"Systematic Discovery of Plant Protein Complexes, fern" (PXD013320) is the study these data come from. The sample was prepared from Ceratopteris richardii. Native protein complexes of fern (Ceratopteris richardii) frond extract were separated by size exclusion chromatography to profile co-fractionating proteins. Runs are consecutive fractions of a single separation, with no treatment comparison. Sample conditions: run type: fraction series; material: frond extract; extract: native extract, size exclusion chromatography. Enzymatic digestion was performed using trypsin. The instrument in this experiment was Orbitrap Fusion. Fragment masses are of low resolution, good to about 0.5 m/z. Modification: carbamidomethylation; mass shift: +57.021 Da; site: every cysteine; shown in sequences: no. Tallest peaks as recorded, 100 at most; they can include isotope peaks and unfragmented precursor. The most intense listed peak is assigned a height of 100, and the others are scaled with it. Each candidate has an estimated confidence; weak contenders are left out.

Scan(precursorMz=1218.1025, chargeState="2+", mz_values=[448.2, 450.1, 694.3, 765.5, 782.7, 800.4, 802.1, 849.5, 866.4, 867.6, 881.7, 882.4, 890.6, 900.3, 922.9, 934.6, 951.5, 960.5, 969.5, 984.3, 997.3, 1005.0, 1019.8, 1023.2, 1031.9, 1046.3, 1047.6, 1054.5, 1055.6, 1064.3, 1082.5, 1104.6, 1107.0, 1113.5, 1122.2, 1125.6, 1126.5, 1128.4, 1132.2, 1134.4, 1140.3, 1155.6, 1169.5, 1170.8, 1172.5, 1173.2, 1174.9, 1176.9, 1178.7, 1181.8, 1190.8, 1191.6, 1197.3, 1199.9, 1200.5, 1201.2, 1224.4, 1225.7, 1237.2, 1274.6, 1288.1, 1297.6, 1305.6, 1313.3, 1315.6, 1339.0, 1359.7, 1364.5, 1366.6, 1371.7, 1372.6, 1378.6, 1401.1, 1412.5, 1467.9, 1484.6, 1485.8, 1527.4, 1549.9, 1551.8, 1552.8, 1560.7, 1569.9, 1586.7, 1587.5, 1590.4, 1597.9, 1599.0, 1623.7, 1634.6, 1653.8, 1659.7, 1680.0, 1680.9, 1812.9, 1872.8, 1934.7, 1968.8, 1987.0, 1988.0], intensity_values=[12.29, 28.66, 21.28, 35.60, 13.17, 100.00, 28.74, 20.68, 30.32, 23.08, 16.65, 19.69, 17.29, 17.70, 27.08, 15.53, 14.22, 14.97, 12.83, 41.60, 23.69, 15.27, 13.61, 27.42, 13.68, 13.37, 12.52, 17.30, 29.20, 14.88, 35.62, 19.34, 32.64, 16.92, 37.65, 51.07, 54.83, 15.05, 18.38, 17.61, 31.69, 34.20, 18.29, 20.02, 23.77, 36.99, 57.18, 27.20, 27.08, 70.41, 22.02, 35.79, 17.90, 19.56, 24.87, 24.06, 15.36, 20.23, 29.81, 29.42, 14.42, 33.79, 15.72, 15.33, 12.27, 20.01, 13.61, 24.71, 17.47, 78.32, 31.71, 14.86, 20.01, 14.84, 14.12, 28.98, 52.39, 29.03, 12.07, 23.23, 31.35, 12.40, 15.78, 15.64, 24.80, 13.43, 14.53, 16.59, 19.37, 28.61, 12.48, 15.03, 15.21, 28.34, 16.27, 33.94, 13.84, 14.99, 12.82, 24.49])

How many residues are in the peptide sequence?
23 residues.

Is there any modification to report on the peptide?
Affirmative: oxidation on M11.

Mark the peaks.
450.1 [y(4)+] | 694.3 [y(6)+] | 765.5 [y(7)+] | 849.5 [y(8)-NH3+] | 866.4 [y(8)+] | 951.5 [b(9)+] | 1047.6 [b(10)-NH3+] | 1054.5 [y(10)+] | 1064.3 [b(10)+] | 1125.6 [y(11)+] | 1371.7 [y(13)+] | 1372.6 [y(13)+ isotope] | 1484.6 [y(14)+] | 1551.8 [b(15)-H2O+] | 1569.9 [b(15)+] | 1597.9 [y(15)+] | 1599.0 [y(15)+ isotope] | 1653.8 [b(16)-NH3+] | 1812.9 [y(17)+] | 1872.8 [b(18)+] | 1987.0 [y(19)+]

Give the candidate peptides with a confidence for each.
DYIGSSTNLIM[Oxidation]VASTTAMLFAGR (99%)

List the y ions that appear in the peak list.
y4, y6, y7, y8, y10, y11, y13, y14, y15, y17 and y19.

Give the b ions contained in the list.
b9, b10, b15 and b18.

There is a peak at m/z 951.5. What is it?
The identity of the m/z 951.5 peak is b(9)+: the first 9 residues (DYIGSSTNL), charge 1+.